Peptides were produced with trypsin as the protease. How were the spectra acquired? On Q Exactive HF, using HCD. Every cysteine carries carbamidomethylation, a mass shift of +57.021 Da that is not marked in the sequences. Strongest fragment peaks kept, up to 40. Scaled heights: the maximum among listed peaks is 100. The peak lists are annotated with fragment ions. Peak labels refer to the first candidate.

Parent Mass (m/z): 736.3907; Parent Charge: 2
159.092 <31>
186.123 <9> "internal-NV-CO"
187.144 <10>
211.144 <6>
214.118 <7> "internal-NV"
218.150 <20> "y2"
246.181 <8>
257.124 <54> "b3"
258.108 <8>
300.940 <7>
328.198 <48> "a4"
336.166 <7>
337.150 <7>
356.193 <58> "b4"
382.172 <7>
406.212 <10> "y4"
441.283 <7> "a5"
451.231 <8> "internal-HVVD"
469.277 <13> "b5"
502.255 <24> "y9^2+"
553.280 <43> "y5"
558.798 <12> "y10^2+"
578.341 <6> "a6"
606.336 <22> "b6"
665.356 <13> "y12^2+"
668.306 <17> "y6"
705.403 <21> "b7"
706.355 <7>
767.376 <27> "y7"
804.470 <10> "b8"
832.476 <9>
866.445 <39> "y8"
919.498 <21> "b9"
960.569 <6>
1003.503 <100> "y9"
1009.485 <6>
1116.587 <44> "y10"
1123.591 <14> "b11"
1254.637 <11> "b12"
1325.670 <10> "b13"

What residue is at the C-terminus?
K, that is, lysine.

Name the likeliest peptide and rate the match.
- AANVIHVVDFGMAK (prob. 0.99)

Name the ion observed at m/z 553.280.
The peak at m/z 553.280 is y5: the last 5 residues (FGMAK), charge 1+.

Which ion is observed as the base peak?
m/z 1003.503 corresponds to y9, i.e. the last 9 residues (HVVDFGMAK), charge 1+.

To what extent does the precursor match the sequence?
Since the calculated m/z is 736.3899, the error works out to +1.0 ppm.

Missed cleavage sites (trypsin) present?
The peptide contains none.